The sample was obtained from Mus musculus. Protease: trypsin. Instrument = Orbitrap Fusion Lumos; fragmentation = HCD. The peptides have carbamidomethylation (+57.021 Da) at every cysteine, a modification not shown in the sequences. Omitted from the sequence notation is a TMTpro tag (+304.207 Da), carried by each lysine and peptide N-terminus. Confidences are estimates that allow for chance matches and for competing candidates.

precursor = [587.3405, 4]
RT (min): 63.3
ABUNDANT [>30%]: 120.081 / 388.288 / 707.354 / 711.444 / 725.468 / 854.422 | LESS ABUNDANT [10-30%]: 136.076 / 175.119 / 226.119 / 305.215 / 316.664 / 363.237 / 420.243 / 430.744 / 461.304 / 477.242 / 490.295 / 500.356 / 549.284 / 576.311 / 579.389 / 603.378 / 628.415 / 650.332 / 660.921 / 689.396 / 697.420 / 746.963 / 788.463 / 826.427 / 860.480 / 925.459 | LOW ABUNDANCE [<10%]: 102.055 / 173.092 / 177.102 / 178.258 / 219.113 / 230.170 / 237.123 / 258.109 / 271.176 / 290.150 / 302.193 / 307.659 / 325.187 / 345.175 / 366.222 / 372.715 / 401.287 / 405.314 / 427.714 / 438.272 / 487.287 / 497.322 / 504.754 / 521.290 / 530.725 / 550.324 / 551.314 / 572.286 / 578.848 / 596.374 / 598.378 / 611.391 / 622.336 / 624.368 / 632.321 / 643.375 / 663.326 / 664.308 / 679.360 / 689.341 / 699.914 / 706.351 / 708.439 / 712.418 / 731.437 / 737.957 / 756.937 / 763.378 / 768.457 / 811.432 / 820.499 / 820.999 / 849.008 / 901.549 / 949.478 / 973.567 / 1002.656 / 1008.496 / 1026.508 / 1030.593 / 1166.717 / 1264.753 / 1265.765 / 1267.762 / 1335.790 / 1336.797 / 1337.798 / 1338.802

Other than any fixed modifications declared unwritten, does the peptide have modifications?
Modifications to report: none.

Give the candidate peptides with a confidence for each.
DETGFATYKPQVIIR
Certainty: 0.99

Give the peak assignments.
175.12 (y1); 401.29 (y3); 500.36 (y4); 628.42 (y5); 725.47 (y6); 363.24 (y6^2); 579.39 (y7^2); 660.92 (y8^2); 711.44 (y9^2); 746.96 (y10^2); 820.50 (y11^2); 849.01 (y12^2); 420.24 (b1); 549.28 (b2); 650.33 (b3); 707.35 (b4); 854.42 (b5); 925.46 (b6); 1026.51 (b7); 811.43 (b9^2); 271.18 (y2-NH3); 611.39 (y5-NH3); 708.44 (y6-NH3); 737.96 (y10-H2O^2); 632.32 (b3-H2O); 689.34 (b4-H2O); 1008.50 (b7-H2O); 521.29 (a2); 622.34 (a3); 679.36 (a4); 826.43 (a5); 173.09 (internal-AT); 219.11 (internal-FA); 226.12 (internal-PQ); 325.19 (internal-PQV); 438.27 (internal-PQVI); 596.37 (internal-YK); 697.42 (internal-TYK); 768.46 (internal-ATYK); 102.06 (immonium E); 120.08 (immonium F); 136.08 (immonium Y); 305.22 (tag ion); 821.00 (y11^2 iso1)

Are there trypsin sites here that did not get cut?
None.

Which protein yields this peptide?
Laminin subunit alpha-2 (Lama2, Q60675), residues 1259 to 1273.

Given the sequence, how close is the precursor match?
The calculated m/z comes out at 587.3383, for an error of +3.8 ppm.